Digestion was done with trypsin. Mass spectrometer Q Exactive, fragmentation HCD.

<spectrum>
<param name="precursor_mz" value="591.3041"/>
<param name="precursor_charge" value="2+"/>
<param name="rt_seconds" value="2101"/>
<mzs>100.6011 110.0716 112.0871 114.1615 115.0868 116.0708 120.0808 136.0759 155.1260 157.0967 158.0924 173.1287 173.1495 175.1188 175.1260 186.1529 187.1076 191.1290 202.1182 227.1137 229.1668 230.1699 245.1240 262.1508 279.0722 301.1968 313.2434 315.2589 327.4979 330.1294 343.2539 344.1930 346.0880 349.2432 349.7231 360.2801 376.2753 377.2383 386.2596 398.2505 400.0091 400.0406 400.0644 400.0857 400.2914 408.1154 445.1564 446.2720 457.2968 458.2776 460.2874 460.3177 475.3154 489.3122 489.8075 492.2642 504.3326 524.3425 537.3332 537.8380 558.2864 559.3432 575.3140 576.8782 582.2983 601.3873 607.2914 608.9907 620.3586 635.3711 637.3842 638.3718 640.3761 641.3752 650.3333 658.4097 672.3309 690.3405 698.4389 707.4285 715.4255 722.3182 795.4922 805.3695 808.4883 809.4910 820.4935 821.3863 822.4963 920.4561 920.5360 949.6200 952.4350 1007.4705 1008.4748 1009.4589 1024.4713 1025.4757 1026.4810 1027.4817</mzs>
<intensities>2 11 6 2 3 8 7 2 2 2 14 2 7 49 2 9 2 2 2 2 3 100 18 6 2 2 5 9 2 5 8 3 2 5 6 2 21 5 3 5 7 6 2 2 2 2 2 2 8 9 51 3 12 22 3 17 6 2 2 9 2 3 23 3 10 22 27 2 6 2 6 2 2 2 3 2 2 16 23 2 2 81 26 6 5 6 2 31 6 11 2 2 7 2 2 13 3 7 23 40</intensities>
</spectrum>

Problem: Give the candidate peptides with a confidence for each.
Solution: (+229.16)-FDDDVVSR (prob. 99%)

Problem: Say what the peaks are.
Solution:
- immonium R-NH3, 112.0871
- immonium F, 120.0808
- y(1)-NH3, 158.0924
- y(1), 175.1188
- internal-VS, 187.1076
- tag ion, 230.1699
- y(2)-NH3, 245.1240
- y(2), 262.1508
- internal-DDV, 330.1294
- y(3)-NH3, 344.1930
- internal-DDD, 346.0880
- a(1), 349.2432
- b(1), 377.2383
- internal-DDDV, 445.1564
- y(4), 460.2874
- b(2), 492.2642
- y(5)-NH3, 558.2864
- y(5), 575.3140
- p-H2O++, 582.2983
- b(3), 607.2914
- y(6)-H2O, 672.3309
- y(6), 690.3405
- b(4), 722.3182
- y(7), 805.3695
- b(5), 821.3863
- b(6), 920.4561
Probable co-eluting peptide: (+229.16)-LNYK(+229.16)PPPQK(+229.16), charge 3, m/z 591.37; its peaks: y(1) 376.2753, b(2) 457.2968, y(2) 504.3326, y(3) 601.3873, b(3) 620.3586, y(4) 698.4389, y(5) 795.4922